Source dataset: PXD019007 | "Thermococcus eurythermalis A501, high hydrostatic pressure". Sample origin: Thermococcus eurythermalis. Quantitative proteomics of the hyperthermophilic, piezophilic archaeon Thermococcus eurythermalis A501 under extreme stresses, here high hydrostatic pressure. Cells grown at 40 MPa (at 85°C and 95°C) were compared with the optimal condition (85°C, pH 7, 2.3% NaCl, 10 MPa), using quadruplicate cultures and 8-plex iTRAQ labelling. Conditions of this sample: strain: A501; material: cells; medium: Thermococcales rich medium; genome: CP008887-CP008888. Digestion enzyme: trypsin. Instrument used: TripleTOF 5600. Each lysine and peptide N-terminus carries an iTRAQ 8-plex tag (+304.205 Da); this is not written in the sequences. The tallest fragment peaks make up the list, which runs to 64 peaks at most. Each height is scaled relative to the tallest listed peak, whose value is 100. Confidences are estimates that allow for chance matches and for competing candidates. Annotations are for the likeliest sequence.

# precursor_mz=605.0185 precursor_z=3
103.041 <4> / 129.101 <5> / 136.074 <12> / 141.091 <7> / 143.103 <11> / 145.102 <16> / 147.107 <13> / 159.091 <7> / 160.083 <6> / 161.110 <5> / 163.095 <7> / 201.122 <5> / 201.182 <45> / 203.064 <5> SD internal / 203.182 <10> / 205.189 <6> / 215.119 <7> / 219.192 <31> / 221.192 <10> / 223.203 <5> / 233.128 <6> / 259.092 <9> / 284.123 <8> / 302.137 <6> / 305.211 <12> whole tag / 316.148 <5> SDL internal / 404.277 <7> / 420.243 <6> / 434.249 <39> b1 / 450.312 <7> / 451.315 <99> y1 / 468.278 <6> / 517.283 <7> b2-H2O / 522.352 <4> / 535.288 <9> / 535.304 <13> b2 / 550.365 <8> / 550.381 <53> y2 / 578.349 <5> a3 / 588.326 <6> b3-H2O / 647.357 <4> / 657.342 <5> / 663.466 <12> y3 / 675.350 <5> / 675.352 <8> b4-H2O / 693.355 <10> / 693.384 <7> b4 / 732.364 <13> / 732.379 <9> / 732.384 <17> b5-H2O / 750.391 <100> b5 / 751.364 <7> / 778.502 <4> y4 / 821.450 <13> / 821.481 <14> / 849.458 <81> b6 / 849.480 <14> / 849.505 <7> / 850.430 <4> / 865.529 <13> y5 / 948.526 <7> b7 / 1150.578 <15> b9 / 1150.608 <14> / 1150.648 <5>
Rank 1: ETASGVVSDLVK (0.99)
Modifications: only the fixed ones
Monoisotopic mass: 1812.0454 Da
Mass error: -6.5 ppm
Bonds covered: 10 of 11
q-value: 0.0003
From protein: Homoserine dehydrogenase (TEU_04780, A0A097QTA3)
Protein positions: 315-326